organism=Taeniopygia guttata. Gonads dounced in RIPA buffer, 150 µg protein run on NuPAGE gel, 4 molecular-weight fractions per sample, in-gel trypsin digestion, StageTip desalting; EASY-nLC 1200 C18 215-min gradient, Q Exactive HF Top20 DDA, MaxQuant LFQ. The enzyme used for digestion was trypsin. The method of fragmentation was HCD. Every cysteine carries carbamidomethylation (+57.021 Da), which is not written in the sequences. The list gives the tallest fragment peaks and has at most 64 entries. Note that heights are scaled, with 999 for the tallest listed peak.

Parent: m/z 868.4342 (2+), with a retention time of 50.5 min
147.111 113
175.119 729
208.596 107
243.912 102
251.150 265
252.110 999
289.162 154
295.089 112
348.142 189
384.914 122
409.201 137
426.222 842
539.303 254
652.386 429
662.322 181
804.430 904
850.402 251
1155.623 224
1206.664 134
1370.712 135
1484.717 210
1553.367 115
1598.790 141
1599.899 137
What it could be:
- HNNSQSTW[Oxidation]IIIHNR	70%
Interpreted peaks: b2 252.110; y3 426.222; y1 175.119; y5 652.386; internal IH 251.150; y4 539.303; y9 1155.623; b3-H2O 348.142; y2 289.162; y13 1598.790; y11 1370.712